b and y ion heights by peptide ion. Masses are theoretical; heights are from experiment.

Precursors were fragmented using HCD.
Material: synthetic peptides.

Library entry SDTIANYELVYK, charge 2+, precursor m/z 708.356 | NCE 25
147.113, 60 "y1"
203.066, 110 "b2"
304.114, 440 "b3"
310.176, 230 "y2"
409.245, 90 "y3"
417.198, 100 "b4"
488.235, 70 "b5"
522.329, 70 "y4"
556.803, 30 "y9++"
602.278, 20 "b6"
607.327, 50 "y10++"
651.371, 100 "y5"
765.341, 20 "b7"
814.435, 160 "y6"
894.384, 10 "b8"
928.477, 390 "y7"
999.515, 999 "y8"
1106.536, 20 "b10"
1112.599, 160 "y9"
1213.646, 60 "y10"

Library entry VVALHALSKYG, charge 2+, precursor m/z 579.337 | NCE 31
199.144, 839 "b2"
239.103, 979 "y2"
270.181, 999 "b3"
367.198, 130 "y3"
383.265, 80 "b4"
388.208, 470 "y7++"
444.751, 230 "y8++"
454.230, 180 "y4"
460.290, 120 "b9++"
480.269, 619 "y9++"
520.324, 310 "b5"
529.803, 400 "y10++"
541.821, 629 "b10++"
567.314, 240 "y5"
591.361, 440 "b6"
638.351, 480 "y6"
704.445, 460 "b7"
775.410, 639 "y7"
791.477, 200 "b8"
888.494, 180 "y8"
919.572, 390 "b9"
959.531, 569 "y9"

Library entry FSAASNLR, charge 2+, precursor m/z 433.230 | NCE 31
175.119, 120 "y1"
235.108, 180 "b2"
288.203, 30 "y2"
306.145, 20 "b3"
402.246, 40 "y3"
489.278, 310 "y4"
560.315, 490 "y5"
631.352, 999 "y6"
718.384, 779 "y7"

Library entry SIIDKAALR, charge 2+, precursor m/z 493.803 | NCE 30
175.119, 100 "y1"
201.123, 649 "b2"
279.690, 90 "y5++"
288.203, 40 "y2"
314.207, 70 "b3"
337.203, 130 "y6++"
359.240, 140 "y3"
393.745, 999 "y7++"
429.234, 50 "b4"
430.277, 390 "y4"
450.287, 140 "y8++"
558.372, 390 "y5"
673.399, 809 "y6"
786.483, 989 "y7"

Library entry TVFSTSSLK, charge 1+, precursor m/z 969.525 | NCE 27
147.113, 30 "y1"
201.123, 80 "b2"
347.229, 350 "y3"
348.192, 130 "b3"
434.261, 539 "y4"
435.224, 170 "b4"
535.309, 300 "y5"
536.271, 90 "b5"
622.341, 549 "y6"
623.304, 100 "b6"
710.336, 100 "b7"
769.409, 999 "y7"
823.420, 130 "b8"

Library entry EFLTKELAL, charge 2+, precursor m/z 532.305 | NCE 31
132.102, 450 "y1"
203.139, 270 "y2"
277.118, 999 "b2"
390.202, 70 "b3"
573.361, 160 "y5"
619.345, 60 "b5"
674.408, 340 "y6"
748.388, 320 "b6"
787.492, 519 "y7"
861.472, 170 "b7"
932.509, 160 "b8"

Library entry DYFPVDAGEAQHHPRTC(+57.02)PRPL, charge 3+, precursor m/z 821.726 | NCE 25
279.098, 281 "b2"
426.166, 79 "b3"
498.774, 45 "y8++"
523.219, 22 "b4"
567.303, 34 "y9++"
635.833, 22 "y10++"
699.862, 22 "y11++"
735.381, 56 "y12++"
799.902, 22 "y13++"
828.413, 157 "y14++"
863.931, 180 "y15++"
921.445, 269 "y16++"
970.979, 112 "y17++"
1019.505, 999 "y18++"
1093.040, 56 "y19++"

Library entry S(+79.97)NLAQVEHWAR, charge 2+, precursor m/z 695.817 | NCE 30
175.119, 130 "y1"
246.156, 120 "y2"
282.049, 230 "b2"
395.133, 370 "b3"
432.235, 240 "y3"
463.236, 90 "y7++"
466.170, 100 "b4"
498.754, 330 "y8++"
555.296, 280 "y9++"
569.294, 380 "y4"
594.228, 20 "b5"
612.318, 130 "y10++"
693.297, 20 "b6"
698.337, 559 "y5"
797.405, 609 "y6"
925.464, 809 "y7"
959.398, 30 "b8"
996.501, 999 "y8"
1109.585, 70 "y9"

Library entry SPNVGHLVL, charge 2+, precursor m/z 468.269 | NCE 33
132.102, 270 "y1"
185.092, 320 "b2"
231.170, 300 "y2"
296.646, 370 "b6++"
299.135, 110 "b3"
353.188, 360 "b7++"
398.203, 70 "b4"
402.722, 40 "b8++"
424.753, 230 "y8++"
455.225, 70 "b5"
481.313, 50 "y4"
538.335, 130 "y5"
592.284, 999 "b6"
637.403, 80 "y6"
705.368, 440 "b7"
751.446, 200 "y7"
804.436, 70 "b8"
848.499, 30 "y8"

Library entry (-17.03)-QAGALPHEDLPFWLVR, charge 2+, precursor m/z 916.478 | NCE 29
175.119, 70 "y1"
274.187, 30 "y2"
311.135, 400 "b4"
387.271, 40 "y3"
424.219, 80 "b5"
573.351, 30 "y4"
656.346, 220 "y10++"
658.331, 80 "b7"
704.872, 999 "y11++"
761.414, 70 "y12++"
787.373, 60 "b8"
817.472, 270 "y6"
825.444, 30 "y14++"
902.400, 90 "b9"
930.556, 160 "y7"
1015.484, 100 "b10"
1045.583, 140 "y8"
1112.537, 10 "b11"
1174.625, 210 "y9"
1259.605, 20 "b12"
1311.684, 90 "y10"
1408.737, 390 "y11"
1445.685, 10 "b13"
1558.769, 20 "b14"
1657.837, 20 "b15"

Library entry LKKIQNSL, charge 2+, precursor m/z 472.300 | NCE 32
132.102, 480 "y1"
219.134, 609 "y2"
242.186, 330 "b2"
333.177, 210 "y3"
363.237, 80 "b6++"
370.281, 150 "b3"
406.753, 380 "b7++"
415.758, 450 "y7++"
461.235, 140 "y4"
483.365, 150 "b4"
611.424, 220 "b5"
702.414, 999 "y6"
725.467, 220 "b6"
812.499, 200 "b7"
830.509, 719 "y7"

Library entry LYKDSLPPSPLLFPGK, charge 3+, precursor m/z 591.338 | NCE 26
147.113, 10 "y1"
204.134, 10 "y2"
277.155, 50 "b2"
301.187, 250 "y3"
386.242, 420 "y7++"
409.226, 130 "b7++"
448.255, 120 "y4"
457.753, 40 "b8++"
478.284, 60 "y9++"
501.269, 40 "b9++"
520.277, 30 "b4"
526.811, 999 "y10++"
561.340, 110 "y5"
607.309, 90 "b5"
674.424, 90 "y6"
720.393, 599 "b6"
748.430, 50 "y14++"
771.476, 480 "y7"
817.445, 50 "b7"
829.961, 20 "y15++"
858.508, 160 "y8"
955.561, 440 "y9"
1001.530, 110 "b9"
1052.614, 70 "y10"